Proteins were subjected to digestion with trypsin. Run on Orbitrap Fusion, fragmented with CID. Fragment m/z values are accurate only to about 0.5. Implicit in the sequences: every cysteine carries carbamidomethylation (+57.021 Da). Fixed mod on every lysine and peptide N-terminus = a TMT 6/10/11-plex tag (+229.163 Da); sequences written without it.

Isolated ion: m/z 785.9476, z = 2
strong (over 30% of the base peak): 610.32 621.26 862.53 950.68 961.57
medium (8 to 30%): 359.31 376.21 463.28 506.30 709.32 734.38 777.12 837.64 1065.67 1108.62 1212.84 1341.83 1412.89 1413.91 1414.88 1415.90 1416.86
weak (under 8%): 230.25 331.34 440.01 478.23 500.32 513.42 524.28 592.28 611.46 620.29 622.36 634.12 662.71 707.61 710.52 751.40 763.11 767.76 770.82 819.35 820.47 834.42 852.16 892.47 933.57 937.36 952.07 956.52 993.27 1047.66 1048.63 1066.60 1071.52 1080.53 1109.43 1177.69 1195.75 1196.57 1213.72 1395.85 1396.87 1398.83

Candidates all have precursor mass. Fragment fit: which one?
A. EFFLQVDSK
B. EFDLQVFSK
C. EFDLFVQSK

Answer B: EFDLQVFSK. Matches among the b and y ions: 9 for A, 16 for B and 12 for C.

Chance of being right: 99%
Fragment annotation:
- b3, 621.26
- y6, 950.68
- y3, 610.32
- b5, 862.53
- b6, 961.57
- y4, 709.32
- precursor-H2O(2+), 777.12
- y8, 1212.84
- y2, 463.28
- y5, 837.64
- b4, 734.38
- b7, 1108.62
- b1, 359.31
- y7, 1065.67
- b2, 506.30
- y1, 376.21
- b3 13C, 622.36
- a1, 331.34
- y8 13C, 1213.72
- y5-NH3, 820.47
- a5, 834.42
- y3 13C, 611.46
- a2, 478.23
- b8-H2O, 1177.69
- y7 13C, 1066.60
- y7-H2O, 1047.66
- b7 13C, 1109.43